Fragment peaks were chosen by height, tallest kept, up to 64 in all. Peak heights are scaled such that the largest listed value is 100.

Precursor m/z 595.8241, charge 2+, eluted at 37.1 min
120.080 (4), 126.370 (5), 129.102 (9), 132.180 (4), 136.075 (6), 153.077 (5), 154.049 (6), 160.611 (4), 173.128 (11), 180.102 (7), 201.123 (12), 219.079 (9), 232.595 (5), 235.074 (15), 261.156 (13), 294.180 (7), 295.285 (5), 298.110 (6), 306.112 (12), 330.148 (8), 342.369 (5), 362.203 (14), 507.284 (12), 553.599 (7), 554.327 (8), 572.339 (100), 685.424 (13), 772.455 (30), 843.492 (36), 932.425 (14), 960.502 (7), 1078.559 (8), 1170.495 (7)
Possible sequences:
  ISM[Oxidation]ASIPLTNK: 99%
Monoisotopic mass: 1189.6377 Da
Mass error: -3.4 ppm
Species: Flavobacterium johnsoniae
Stretches of unproven order: I1-S2, P7-L8, N10-K11
Marked peaks:
129.102 → y1-H2O
173.128 → a2
201.123 → b2
219.079 → int M[Oxidation]A
235.074 → int SM[Oxidation]
261.156 → y2
306.112 → int SM[Oxidation]A
330.148 → b3-H2O
362.203 → y3
554.327 → y5-H2O
572.339 → y5
685.424 → y6
772.455 → y7
843.492 → y8

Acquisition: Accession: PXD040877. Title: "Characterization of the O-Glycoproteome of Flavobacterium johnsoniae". Biological source: Flavobacterium johnsoniae UW101. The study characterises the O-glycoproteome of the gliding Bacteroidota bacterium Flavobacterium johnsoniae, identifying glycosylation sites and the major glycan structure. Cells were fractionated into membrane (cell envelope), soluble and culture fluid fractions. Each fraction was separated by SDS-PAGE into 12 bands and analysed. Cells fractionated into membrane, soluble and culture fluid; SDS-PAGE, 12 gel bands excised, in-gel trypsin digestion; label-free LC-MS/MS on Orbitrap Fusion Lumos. Conditions of this sample: strain: UW101; extract: SDS-PAGE gel bands, trypsin digest. The digest was prepared with trypsin. Spectrometer: Orbitrap Fusion Lumos.